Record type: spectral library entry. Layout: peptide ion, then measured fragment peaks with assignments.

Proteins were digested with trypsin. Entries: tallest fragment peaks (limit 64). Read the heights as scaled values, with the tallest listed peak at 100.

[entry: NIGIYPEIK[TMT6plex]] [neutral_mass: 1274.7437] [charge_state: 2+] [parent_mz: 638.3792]
#peak_mz;I(rel);ion
136.076;31;Y immonium
141.102;5;
143.118;5;int. IG-28
155.118;9;
158.092;3;
171.113;4;int. IG
175.119;11;
175.156;2;
176.160;2;
183.113;10;
188.159;3;
199.108;7;int. PE-28
200.139;55;a2
211.108;13;b2-17
223.107;2;
226.118;6;
227.102;14;int. PE
228.134;100;b2
230.170;30;intact tag
233.128;3;int. YP-28
246.091;2;
248.180;2;
261.123;2;int. YP
266.186;3;
267.145;3;b3-18
268.129;10;b3-17
271.176;2;
278.113;6;
285.155;59;b3
288.203;2;
294.181;3;
318.181;3;
330.234;2;
340.186;3;int. PEI
346.176;3;
353.218;3;
358.177;2;
358.231;12;y4(2+)
370.245;5;a4
376.275;47;y1
385.219;2;
390.165;4;int. YPE
398.240;4;b4
402.218;12;
403.197;4;
473.291;2;
489.359;43;y2
501.286;9;
533.285;6;
558.330;2;
600.391;5;y3-18
614.371;8;
618.402;17;y3
699.398;2;
715.455;81;y4
743.413;14;
775.411;2;
874.476;8;
878.518;19;y5
988.497;4;
1048.623;3;y7
1117.566;3;
1118.568;6;
1119.569;7;
Assignment confidence: 99%

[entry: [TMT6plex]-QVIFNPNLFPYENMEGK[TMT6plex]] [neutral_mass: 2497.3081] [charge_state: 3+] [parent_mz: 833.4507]
#peak_mz;I(rel);ion
120.081;32;F immonium
136.075;11;Y immonium
167.081;16;
175.156;4;
184.107;16;int. NP-28
188.159;3;
195.075;3;
212.102;59;int. NP
217.133;3;
230.169;53;intact tag
233.128;33;int. PY-28
248.180;5;
261.122;18;int. PY
262.117;12;int. FN
264.097;4;
280.164;10;
281.123;5;
285.693;4;
292.091;4;
293.112;4;int. YE
325.186;14;int. PNL
326.145;3;int. NPN
330.232;5;a1
358.227;26;b1
376.274;26;y1
390.164;12;int. PYE
407.154;3;int. YEN
427.232;5;
429.300;8;a2
433.295;54;y2
457.295;48;b2
459.185;3;
464.774;4;
490.772;5;
499.285;8;
504.207;7;int. PYEN
513.283;13;
523.342;53;
542.384;5;a3
544.327;6;y3-18
559.249;3;
562.338;37;y3
570.379;73;b3
578.337;14;
578.839;14;
599.293;3;
635.246;3;int. PYENM
689.452;5;a4
693.377;17;y4
717.447;48;b4
734.473;5;
786.469;7;
790.392;4;y5-17
803.494;9;a5
807.419;21;y5
831.489;100;b5
918.451;4;y6-18
919.443;4;y6-17
936.461;11;y6
1042.583;12;b7
1099.524;6;y7
1155.670;5;b8
1179.558;4;y8-17
1196.576;29;y8
Assignment confidence: 90%

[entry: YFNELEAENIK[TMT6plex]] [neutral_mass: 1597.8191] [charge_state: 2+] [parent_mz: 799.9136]
#peak_mz;I(rel);ion
110.071;3;
120.081;37;F immonium
136.075;71;Y immonium
178.053;5;
199.071;4;
201.087;6;int. EA
204.138;3;
210.026;3;
215.139;6;int. EL-28
216.098;12;int. NE-28
225.123;4;int. EL-18
226.082;21;int. NE-18
230.170;42;intact tag
243.133;11;int. EL
244.092;43;int. NE
245.093;5;int. NE isotope
248.180;4;
262.118;22;int. FN
283.144;64;a2
293.160;3;
311.138;27;b2
312.155;4;
313.244;4;
314.171;4;int. LEA
315.129;4;int. AEN
339.165;10;int. NEL-18
340.149;7;
346.139;5;
351.207;10;
357.176;18;int. NEL
359.248;4;y1-17
367.165;3;
374.134;7;
376.275;100;y1
379.200;4;
386.260;4;
391.160;14;int. FNE
408.155;3;b3-17
425.179;16;b3
441.213;3;
459.223;11;
486.218;4;int. NELE
487.217;7;
489.359;35;y2
499.344;4;
509.202;6;
526.228;3;a4
536.215;3;b4-18
537.198;3;b4-17
554.223;8;b4
562.838;4;
586.374;4;y3-17
603.401;49;y3
614.370;3;
622.285;8;
714.432;9;y4-18
715.423;5;y4-17
732.443;36;y4
768.444;3;
803.480;52;y5
914.513;11;y6-18
932.521;31;y6
1045.606;17;y7
1174.648;3;y8
Assignment confidence: 99%